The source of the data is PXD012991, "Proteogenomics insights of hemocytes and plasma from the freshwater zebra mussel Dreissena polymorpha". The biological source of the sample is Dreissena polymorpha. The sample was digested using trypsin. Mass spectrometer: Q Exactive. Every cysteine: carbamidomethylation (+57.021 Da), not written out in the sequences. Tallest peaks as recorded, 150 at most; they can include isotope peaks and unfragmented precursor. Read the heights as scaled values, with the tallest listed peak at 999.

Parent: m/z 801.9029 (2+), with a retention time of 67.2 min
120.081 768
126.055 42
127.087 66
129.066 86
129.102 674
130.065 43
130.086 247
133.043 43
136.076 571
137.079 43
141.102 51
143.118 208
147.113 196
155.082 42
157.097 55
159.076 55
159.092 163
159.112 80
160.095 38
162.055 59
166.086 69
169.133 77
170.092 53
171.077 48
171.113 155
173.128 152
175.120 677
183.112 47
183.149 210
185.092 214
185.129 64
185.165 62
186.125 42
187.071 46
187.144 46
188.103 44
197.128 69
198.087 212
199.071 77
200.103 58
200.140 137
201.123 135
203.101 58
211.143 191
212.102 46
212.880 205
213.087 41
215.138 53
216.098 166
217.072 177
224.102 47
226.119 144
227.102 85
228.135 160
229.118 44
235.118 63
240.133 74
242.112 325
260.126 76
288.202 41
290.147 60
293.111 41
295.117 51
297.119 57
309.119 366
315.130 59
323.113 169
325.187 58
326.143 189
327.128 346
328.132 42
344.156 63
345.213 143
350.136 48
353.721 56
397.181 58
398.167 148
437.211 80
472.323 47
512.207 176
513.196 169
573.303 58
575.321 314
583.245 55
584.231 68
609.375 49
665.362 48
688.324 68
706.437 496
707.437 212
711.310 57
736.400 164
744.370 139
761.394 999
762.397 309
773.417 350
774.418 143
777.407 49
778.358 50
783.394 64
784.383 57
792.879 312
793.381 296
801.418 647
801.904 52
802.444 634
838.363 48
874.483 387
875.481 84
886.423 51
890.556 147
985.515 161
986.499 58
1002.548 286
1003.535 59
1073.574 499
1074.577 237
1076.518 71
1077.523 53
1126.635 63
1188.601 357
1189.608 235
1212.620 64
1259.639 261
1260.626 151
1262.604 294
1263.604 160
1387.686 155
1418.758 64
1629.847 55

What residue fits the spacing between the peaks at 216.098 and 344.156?
With a residue mass of 128.059, glutamine (Q) matches the gap of 128.058.

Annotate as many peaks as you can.
175.12 y1 | 290.15 y2 | 437.21 y3 | 761.39 y6 | 874.48 y7 | 1002.55 y8 | 1073.57 y9 | 1188.60 y10 | 1259.64 y11 | 1387.69 y12 | 216.10 b2 | 344.16 b3 | 744.37 y6-NH3 | 985.52 y8-NH3 | 198.09 b2-H2O | 199.07 b2-NH3 | 326.14 b3-H2O | 327.13 b3-NH3 | 397.18 b4-H2O | 398.17 b4-NH3 | 512.21 b5-H2O | 513.20 b5-NH3 | 583.25 b6-H2O | 584.23 b6-NH3 | 711.31 b7-H2O | 188.10 a2 | 792.88 prec-H2O^2+ | 159.08 int(AD-CO) | 183.15 int(LP-CO) | 187.07 int(AD) | 200.10 int(QA) | 200.14 int(NL-CO) | 211.14 int(LP) | 212.10 int(PN) | 228.14 int(NL) | 315.13 int(QAD) | 325.19 int(LPN) | 120.08 F immonium | 328.13 b3-NH3 M+1 | 762.40 y6 M+1 | 793.38 prec-H2O^2+ M+1 | 875.48 y7 M+1 | 1074.58 y9 M+1 | 1189.61 y10 M+1

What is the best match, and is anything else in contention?
QSQADAQLPNLFDR [good]

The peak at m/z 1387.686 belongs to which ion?
m/z 1387.686, ion y12, the last 12 residues (QADAQLPNLFDR), charge 1+.

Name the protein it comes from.
C2 DOCK-type domain-containing protein (DPMN_091728, A0A9D4QZI0), residues 192 to 205.